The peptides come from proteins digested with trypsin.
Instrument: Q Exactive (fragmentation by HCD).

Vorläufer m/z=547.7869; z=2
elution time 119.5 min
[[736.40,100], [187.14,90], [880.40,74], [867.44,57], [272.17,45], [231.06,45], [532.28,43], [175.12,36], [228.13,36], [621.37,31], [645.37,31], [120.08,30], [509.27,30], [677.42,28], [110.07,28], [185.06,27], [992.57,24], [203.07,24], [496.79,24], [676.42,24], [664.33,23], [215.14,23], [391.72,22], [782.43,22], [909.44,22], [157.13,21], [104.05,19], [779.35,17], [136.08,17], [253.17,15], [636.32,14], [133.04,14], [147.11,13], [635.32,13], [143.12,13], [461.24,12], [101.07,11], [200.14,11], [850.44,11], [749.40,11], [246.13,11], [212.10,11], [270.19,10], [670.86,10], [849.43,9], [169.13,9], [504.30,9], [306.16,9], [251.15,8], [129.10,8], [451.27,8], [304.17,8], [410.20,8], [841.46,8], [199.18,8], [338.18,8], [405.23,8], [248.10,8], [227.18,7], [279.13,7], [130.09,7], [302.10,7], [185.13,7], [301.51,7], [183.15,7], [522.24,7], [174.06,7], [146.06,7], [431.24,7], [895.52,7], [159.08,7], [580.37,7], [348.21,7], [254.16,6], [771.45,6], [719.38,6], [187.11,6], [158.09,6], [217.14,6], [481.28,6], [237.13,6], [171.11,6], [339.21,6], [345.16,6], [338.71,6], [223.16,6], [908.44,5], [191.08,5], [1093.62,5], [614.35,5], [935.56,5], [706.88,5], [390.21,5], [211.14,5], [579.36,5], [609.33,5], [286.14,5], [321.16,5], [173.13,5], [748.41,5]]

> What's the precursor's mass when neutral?
Subtract 1.00728 from the m/z and multiply the result by 2: 1093.559 Da.

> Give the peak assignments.
- y1 +R, 175.12
- y2 +Y, 338.18
- y3 +L, 451.27
- y5 +GL, 621.37
- y6 +D, 736.40
- y7 +M, 867.44
- b3 +GGI, 228.13
- y1-NH3, 158.09
- y2-NH3, 321.16
- y7-H2O, 849.43
- a3, 200.14
- int(DGL), 286.14
- Imm-M, 104.05
- Imm-Y, 136.08

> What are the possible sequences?
GGIMDGLLYR (confidence 99%)

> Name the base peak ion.
The peak at m/z 736.40 is the ion y6, which here means the last 6 residues (DGLLYR), charge 1+.

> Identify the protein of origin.
Cytochrome c oxidase subunit 7A2, mitochondrial (COX7A2, A0A8V0XIK8, Gallus gallus), residues 51 to 60.